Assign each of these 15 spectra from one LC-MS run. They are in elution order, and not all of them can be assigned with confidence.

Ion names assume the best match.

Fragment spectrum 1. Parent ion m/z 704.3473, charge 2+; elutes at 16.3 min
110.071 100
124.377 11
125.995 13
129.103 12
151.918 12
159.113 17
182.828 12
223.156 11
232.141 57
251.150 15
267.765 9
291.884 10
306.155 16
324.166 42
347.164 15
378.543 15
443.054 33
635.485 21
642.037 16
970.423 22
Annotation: 232.141 (y2), 347.164 (y3), 970.423 (y8), 324.166 (b3), 306.155 (b3-H2O), 159.113 (a2), 223.156 (internal HI-CO), 251.150 (internal HI), 110.071 (immonium H)
Best candidate: SVHIQETHQDGR with an M+1 precursor
Confidence: likely, 80%

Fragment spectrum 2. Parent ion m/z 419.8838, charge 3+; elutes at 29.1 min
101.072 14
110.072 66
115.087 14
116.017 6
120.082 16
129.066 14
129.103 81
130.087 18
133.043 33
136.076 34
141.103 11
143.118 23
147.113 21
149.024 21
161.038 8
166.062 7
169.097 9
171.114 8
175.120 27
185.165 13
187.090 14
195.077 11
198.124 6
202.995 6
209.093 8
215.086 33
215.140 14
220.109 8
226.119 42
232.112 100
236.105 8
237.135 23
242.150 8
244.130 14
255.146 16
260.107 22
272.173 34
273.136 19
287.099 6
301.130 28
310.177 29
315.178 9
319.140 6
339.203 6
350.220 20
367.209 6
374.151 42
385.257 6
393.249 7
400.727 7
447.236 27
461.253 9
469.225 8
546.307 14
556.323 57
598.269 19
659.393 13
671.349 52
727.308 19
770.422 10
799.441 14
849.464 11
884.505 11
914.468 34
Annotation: 147.113 (y1), 310.177 (y2), 447.236 (y3), 546.307 (y4), 659.393 (y5), 884.505 (y7), 260.107 (b2), 374.151 (b3), 129.103 (y1-H2O), 130.087 (y1-NH3), 770.422 (y6-NH3), 133.043 (a1), 232.112 (a2), 339.203 (internal PQI), 350.220 (internal IVH), 101.072 (immonium Q), 110.072 (immonium H), 136.076 (immonium Y)
Best candidate: C(+57.02)VNPQIVHYK
Confidence: very likely, 90%

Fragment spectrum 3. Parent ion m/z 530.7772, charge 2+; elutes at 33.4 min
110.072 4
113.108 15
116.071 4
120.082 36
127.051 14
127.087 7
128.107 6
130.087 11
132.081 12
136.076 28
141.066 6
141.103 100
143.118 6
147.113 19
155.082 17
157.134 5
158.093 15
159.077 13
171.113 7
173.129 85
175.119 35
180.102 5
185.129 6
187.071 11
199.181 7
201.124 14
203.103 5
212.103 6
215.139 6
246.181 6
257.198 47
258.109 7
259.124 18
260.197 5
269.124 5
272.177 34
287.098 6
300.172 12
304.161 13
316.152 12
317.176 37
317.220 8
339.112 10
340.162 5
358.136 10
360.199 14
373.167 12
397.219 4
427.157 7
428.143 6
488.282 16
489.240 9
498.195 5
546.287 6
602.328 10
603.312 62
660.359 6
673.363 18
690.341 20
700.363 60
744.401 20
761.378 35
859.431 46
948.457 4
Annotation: 147.113 (y1), 246.181 (y2), 317.220 (y3), 488.282 (y5), 603.312 (y6), 690.341 (y7), 761.378 (y8), 300.172 (b2), 130.087 (y1-NH3), 272.177 (a2), 287.098 (internal N(+0.98)GN), 358.136 (internal N(+0.98)GNA)
Best candidate: IWASN(+0.98)GNAVK
Confidence: very likely, 95%

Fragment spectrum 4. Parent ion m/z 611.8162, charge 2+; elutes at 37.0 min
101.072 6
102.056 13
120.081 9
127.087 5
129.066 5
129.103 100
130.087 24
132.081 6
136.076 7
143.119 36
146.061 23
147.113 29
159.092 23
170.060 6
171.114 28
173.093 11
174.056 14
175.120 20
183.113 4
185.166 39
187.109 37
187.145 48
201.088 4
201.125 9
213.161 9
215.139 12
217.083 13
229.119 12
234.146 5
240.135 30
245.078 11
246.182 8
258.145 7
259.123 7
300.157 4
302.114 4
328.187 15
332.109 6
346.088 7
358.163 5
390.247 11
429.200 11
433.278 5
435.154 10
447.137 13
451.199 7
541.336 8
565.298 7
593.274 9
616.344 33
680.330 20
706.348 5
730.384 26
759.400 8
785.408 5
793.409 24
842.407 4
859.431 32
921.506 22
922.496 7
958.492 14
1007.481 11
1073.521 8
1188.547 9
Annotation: 147.113 (y1), 451.199 (y4), 593.274 (y6), 706.348 (y7), 1007.481 (y10), 215.139 (b2), 129.103 (y1-H2O), 130.087 (y1-NH3), 187.145 (a2), 102.056 (immonium E)
Best candidate: TIATEIAASGC(+57.02)K with an M+1 precursor
Confidence: likely, 80%

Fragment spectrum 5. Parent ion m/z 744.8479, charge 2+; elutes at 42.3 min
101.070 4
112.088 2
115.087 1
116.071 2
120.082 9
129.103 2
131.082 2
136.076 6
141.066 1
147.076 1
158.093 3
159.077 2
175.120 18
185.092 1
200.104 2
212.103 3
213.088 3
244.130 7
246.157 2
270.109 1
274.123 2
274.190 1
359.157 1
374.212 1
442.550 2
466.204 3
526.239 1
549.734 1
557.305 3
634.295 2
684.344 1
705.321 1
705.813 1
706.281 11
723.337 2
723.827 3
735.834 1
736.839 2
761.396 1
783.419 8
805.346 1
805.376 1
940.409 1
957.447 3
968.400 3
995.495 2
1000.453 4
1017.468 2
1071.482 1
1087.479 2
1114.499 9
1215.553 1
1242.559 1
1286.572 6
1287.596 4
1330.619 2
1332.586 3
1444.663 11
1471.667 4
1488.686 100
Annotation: 175.120 (y1), 246.157 (y2), 374.212 (y3), 684.344 (y5), 783.419 (y6), 1017.468 (y8), 1330.619 (y11), 159.077 (b2), 706.281 (b7), 805.346 (b8), 968.400 (b9), 158.093 (y1-NH3), 1000.453 (y8-NH3), 1114.499 (y9-NH3), 1242.559 (y10-NH3), 141.066 (b2-H2O), 212.103 (b3-H2O), 131.082 (a2), 735.834 (prec-H2O²⁺), 1488.686 (prec), 101.070 (immonium Q), 112.088 (immonium R-NH3), 120.082 (immonium F), 136.076 (immonium Y)
Best candidate: GTAQNPDVYFQAR with a sodium ion in place of a proton (+21.982 Da) (unlocalised)
Confidence: very likely, 90%

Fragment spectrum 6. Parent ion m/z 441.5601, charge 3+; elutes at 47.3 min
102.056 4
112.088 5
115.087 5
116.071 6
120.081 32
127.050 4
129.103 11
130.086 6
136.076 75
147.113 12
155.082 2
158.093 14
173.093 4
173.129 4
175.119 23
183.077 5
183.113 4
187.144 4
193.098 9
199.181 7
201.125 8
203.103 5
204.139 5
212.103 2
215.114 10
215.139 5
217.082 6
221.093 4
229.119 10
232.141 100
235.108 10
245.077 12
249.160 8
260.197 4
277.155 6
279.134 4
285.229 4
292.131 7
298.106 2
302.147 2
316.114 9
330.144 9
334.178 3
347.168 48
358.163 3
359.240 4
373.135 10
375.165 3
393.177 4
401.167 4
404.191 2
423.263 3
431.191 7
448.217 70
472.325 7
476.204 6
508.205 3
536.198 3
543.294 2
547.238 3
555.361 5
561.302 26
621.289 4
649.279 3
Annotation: 175.119 (y1), 232.141 (y2), 347.168 (y3), 448.217 (y4), 561.302 (y5), 229.119 (b2), 358.163 (b3), 649.279 (b6), 158.093 (y1-NH3), 215.114 (y2-NH3), 330.144 (y3-NH3), 431.191 (y4-NH3), 543.294 (y5-H2O), 201.125 (a2), 621.289 (a6), 187.144 (internal IT-CO), 193.098 (internal GY-CO), 215.139 (internal IT), 217.082 (internal TN(+0.98)), 221.093 (internal GY), 245.077 (internal DE), 249.160 (internal YI-CO), 277.155 (internal YI), 292.131 (internal AGY), 298.106 (internal DEA-H2O), 316.114 (internal DEA), 334.178 (internal GYI), 373.135 (internal DEAG), 102.056 (immonium E), 112.088 (immonium R-NH3), 136.076 (immonium Y)
Best candidate: LDEAGYIITN(+0.98)GR
Confidence: near certain, 99%

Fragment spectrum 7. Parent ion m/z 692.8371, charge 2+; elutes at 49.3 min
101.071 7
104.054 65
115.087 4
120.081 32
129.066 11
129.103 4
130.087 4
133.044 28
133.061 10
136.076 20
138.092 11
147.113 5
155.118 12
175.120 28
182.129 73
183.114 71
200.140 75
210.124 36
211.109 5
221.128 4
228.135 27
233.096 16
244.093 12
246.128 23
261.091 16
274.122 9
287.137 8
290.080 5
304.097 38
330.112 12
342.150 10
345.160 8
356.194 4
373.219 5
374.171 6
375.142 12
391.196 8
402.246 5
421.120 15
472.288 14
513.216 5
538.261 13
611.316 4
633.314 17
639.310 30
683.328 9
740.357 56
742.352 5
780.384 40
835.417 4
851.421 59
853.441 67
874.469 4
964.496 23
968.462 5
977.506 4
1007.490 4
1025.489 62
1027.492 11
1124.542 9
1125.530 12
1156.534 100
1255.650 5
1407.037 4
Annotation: 391.196 (y3), 538.261 (y4), 639.310 (y5), 740.357 (y6), 853.441 (y7), 968.462 (y8), 1025.489 (y9), 1156.534 (y10), 228.135 (b2), 287.137 (y2-NH3), 374.171 (y3-NH3), 210.124 (b2-H2O), 211.109 (b2-NH3), 342.150 (b3-NH3), 513.216 (b5-H2O), 101.071 (a1), 200.140 (a2), 683.328 (prec-H2O²⁺), 304.097 (internal MGD), 104.054 (immonium M), 120.081 (immonium F)
Best candidate: QVMGDITTFSRE with an M+1 precursor
Confidence: near certain, 99%

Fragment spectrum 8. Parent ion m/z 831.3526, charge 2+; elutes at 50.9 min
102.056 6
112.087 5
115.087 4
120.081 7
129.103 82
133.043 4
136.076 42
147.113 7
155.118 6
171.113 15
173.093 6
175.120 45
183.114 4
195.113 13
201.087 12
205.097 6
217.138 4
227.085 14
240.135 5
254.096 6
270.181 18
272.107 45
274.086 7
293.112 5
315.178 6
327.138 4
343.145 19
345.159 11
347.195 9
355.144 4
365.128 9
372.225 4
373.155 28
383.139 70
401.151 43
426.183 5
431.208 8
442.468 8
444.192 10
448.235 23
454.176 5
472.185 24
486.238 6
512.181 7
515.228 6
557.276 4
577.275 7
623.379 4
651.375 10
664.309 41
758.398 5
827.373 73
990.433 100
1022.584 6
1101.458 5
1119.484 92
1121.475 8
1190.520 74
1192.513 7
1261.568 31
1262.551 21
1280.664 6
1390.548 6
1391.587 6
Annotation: 175.120 (y1), 448.235 (y3), 577.275 (y4), 664.309 (y5), 827.373 (y6), 990.433 (y7), 1119.484 (y8), 1190.520 (y9), 1261.568 (y10), 272.107 (b2), 401.151 (b3), 472.185 (b4), 431.208 (y3-NH3), 1101.458 (y8-H2O), 254.096 (b2-H2O), 383.139 (b3-H2O), 454.176 (b4-H2O), 373.155 (a3), 444.192 (a4), 173.093 (internal EA-CO), 201.087 (internal EA), 293.112 (internal EY), 102.056 (immonium E), 112.087 (immonium R-NH3), 133.043 (immonium C(cam)), 136.076 (immonium Y)
Best candidate: C(+39.99)KEAAEYYSEC(+57.02)LR
Confidence: likely, 75%

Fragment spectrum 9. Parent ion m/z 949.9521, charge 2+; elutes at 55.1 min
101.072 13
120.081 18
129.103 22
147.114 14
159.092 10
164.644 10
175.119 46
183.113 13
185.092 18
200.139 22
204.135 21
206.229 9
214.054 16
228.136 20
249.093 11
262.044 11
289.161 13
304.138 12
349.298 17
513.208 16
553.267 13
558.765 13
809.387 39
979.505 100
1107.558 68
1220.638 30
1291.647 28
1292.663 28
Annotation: 175.119 (y1), 289.161 (y2), 553.267 (y4), 809.387 (y6), 979.505 (y8), 1107.558 (y9), 1220.638 (y10), 249.093 (b2), 185.092 (b2-CH4SO), 101.072 (immonium Q), 159.092 (immonium W)
Best candidate: TM(+15.99)N(+0.98)GWALQGIQQTYNR with an M+1 precursor
Confidence: very likely, 90%

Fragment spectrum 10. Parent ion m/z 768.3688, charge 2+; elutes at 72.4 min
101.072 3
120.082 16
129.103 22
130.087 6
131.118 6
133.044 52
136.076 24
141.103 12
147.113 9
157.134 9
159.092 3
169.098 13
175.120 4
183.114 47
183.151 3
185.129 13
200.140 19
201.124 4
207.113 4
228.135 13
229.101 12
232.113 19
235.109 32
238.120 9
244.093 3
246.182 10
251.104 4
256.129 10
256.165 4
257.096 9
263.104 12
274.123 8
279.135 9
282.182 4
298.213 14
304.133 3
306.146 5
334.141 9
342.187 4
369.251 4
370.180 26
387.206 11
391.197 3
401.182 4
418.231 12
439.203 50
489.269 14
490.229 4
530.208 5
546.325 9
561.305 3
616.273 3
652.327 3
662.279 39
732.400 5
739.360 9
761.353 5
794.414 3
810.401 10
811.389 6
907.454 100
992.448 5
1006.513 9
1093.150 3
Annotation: 147.113 (y1), 246.182 (y2), 418.231 (y4), 489.269 (y5), 652.327 (y6), 739.360 (y7), 810.401 (y8), 907.454 (y9), 1006.513 (y10), 257.096 (b2), 370.180 (b3), 530.208 (b4), 129.103 (y1-H2O), 130.087 (y1-NH3), 229.101 (a2), 342.187 (a3), 238.120 (internal PAS-H2O), 244.093 (internal AGD), 256.129 (internal PAS), 387.206 (internal ILC(+57.02)), 490.229 (internal PASYA), 133.044 (immonium C(cam)), 136.076 (immonium Y)
Best candidate: C(+39.99)ILC(+57.02)VPASYAGDVK
Confidence: likely, 75%

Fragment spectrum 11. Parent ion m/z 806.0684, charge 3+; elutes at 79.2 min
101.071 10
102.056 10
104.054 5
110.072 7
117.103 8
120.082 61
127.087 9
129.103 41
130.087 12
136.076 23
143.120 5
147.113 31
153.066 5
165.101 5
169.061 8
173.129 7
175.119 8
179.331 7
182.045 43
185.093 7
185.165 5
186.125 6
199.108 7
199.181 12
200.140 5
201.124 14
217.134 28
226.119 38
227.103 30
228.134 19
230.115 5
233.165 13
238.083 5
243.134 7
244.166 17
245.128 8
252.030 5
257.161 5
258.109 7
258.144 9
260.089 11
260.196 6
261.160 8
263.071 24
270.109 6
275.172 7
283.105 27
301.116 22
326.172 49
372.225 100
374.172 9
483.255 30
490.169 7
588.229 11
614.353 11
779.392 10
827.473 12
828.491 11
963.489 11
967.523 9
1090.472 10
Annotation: 147.113 (y1), 275.172 (y2), 372.225 (y3), 614.353 (y5), 263.071 (b2), 588.229 (b5), 129.103 (y1-H2O), 130.087 (y1-NH3), 257.161 (y2-H2O), 258.144 (y2-NH3), 483.255 (y4-H2O), 326.172 (internal PEV), 374.172 (internal PFE), 101.071 (immonium Q), 102.056 (immonium E), 104.054 (immonium M), 120.082 (immonium F)
Best candidate: DM(+15.99)PEVLESGPFEQLNVLEPQK with an M+1 precursor
Confidence: very likely, 90%

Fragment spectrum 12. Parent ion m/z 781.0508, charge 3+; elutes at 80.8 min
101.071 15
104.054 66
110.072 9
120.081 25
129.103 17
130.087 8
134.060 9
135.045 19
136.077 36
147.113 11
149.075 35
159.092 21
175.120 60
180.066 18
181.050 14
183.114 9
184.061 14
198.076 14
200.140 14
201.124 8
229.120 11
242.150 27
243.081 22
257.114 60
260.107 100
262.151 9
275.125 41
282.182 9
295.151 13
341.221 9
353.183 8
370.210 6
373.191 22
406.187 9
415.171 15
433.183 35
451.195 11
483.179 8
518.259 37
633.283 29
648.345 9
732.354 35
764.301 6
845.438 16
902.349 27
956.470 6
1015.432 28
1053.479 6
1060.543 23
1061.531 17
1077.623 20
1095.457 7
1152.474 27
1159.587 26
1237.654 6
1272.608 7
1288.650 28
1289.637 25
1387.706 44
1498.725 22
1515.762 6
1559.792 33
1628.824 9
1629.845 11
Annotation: 175.120 (y1), 406.187 (y3), 764.301 (y6), 1095.457 (y9), 1152.474 (y10), 260.107 (b2), 373.191 (b3), 1559.792 (b15-NH3), 242.150 (internal LAG), 101.071 (immonium Q), 120.081 (immonium F), 136.077 (immonium Y)
Best candidate: VC(+57.02)ILAGAQYIVGPSFNEDC(+57.02)AR with an M+1 precursor
Confidence: likely, 80%

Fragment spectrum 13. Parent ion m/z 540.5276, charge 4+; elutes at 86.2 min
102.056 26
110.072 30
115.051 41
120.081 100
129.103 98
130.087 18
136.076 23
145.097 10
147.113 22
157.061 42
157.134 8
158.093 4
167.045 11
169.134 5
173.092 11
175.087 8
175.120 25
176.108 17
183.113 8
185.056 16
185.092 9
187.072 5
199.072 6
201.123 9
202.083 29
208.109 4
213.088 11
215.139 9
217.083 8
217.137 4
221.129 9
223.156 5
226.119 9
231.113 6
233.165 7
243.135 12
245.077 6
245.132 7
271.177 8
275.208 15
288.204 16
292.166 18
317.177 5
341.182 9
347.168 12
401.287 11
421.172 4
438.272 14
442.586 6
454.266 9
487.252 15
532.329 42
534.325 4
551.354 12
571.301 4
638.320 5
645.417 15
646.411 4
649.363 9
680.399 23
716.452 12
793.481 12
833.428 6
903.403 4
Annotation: 147.113 (y1), 275.208 (y2), 438.272 (y3), 551.354 (y4), 680.399 (y5), 793.481 (y6), 202.083 (b2), 129.103 (y1-H2O), 130.087 (y1-NH3), 534.325 (y4-NH3), 185.056 (b2-NH3), 638.320 (b6-NH3), 341.182 (internal PDK), 454.266 (internal PDKL), 102.056 (immonium E), 120.081 (immonium F), 136.076 (immonium Y)
Best candidate: SNPDKLFTADEM(+15.99)IEIYKK with an M+1 precursor
Confidence: very likely, 90%

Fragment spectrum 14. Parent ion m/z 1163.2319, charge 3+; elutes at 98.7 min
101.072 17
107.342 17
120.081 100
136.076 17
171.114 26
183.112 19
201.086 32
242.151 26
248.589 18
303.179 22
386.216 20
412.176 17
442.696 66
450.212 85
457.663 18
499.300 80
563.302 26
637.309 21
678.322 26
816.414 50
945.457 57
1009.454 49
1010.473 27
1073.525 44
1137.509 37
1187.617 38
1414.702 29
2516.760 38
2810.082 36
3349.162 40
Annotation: 303.179 (y2), 450.212 (y3), 563.302 (y4), 678.322 (y5), 1009.454 (y8), 1137.509 (y9), 171.114 (b2), 386.216 (y3-CH4SO), 499.300 (y4-CH4SO), 816.414 (y7-CH4SO), 945.457 (y8-CH4SO), 1073.525 (y9-CH4SO), 101.072 (immonium Q), 120.081 (immonium F), 136.076 (immonium Y)
Best candidate: GLNQASTNASN(+0.98)GISFIQVAEAYLQETTDIM(+15.99)QR
Confidence: toss-up, 40%
Other contenders: GLN(+0.98)QASTNASNGISFIQVAEAYLQETTDIM(+15.99)QR (long shot, 10%); GLNQASTN(+0.98)ASNGISFIQVAEAYLQETTDIM(+15.99)QR (long shot, 5%)

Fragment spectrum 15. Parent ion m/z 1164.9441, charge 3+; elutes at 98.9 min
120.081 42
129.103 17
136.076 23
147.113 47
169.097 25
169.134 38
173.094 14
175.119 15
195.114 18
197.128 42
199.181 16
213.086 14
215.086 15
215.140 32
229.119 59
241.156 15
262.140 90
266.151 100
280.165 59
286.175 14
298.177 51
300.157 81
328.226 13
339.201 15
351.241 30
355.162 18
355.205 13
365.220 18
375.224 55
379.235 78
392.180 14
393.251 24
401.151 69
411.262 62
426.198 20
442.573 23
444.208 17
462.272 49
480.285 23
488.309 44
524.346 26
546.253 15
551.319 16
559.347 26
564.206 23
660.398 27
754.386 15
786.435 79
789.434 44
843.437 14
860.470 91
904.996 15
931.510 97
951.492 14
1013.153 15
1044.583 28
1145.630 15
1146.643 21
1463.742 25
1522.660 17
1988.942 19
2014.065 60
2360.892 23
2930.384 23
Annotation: 147.113 (y1), 262.140 (y2), 375.224 (y3), 488.309 (y4), 559.347 (y5), 660.398 (y6), 789.434 (y7), 860.470 (y8), 931.510 (y9), 1044.583 (y10), 1145.630 (y11), 229.119 (b2), 300.157 (b3), 129.103 (y1-H2O), 843.437 (y8-NH3), 266.151 (internal PPA), 280.165 (internal PVT-H2O), 286.175 (internal AIT), 298.177 (internal PVT), 328.226 (internal TLI), 379.235 (internal PPAI), 411.262 (internal PVTL), 480.285 (internal PPAIT), 524.346 (internal PVTLI), 551.319 (internal PPAITA), 120.081 (immonium F), 136.076 (immonium Y)
Best candidate: IN(+0.98)AMTYPVTLIFDPPAITASTETLAAETALLDK
Confidence: very likely, 90%

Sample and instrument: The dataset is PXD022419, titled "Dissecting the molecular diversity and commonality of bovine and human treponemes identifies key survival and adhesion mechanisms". Sample conditions: organism: Treponema sp. T19; material: cell pellet. The digesting enzyme was trypsin. Spectra were acquired on Q Exactive.